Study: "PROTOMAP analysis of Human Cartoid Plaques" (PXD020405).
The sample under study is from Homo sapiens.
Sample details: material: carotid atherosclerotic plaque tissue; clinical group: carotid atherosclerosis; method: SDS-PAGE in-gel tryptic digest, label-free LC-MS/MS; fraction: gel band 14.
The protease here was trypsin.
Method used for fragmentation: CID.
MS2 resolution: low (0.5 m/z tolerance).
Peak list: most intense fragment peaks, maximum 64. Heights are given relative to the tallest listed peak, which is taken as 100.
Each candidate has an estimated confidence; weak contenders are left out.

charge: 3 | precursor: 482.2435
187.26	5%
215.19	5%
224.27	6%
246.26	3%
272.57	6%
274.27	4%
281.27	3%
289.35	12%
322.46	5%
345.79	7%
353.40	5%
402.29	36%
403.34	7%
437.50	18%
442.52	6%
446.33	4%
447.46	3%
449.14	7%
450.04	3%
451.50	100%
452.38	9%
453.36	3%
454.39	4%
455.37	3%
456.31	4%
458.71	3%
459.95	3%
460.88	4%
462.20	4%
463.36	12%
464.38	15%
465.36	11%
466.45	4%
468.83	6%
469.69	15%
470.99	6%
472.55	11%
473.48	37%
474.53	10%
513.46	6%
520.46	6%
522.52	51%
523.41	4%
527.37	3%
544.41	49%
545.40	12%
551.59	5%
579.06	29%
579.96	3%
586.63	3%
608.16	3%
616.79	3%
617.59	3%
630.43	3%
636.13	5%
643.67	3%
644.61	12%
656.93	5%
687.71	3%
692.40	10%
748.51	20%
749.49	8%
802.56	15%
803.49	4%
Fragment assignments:
m/z 451.50: b9²⁺
m/z 522.52: b11²⁺
m/z 544.41: y5
m/z 473.48: y4
m/z 402.29: y3
m/z 579.06: b12²⁺
m/z 802.56: b8
m/z 289.35: y2
m/z 545.40: y5 M+1
m/z 474.53: y4 M+1
m/z 403.34: y3 M+1
m/z 803.49: b8 M+1
m/z 630.43: b6
m/z 643.67: y6
Top candidate: [+27.9949]-KASDAEGDVAALNR
Reliability: uncertain
Other possibilities: KAS[+27.9949]DAEGDVAALNR - outside chance; K[+27.9949]ASDAEGDVAALNR - outside chance
From protein: Isoform 2 of Tropomyosin alpha-4 chain (TPM4, P67936-2)
Organism: Homo sapiens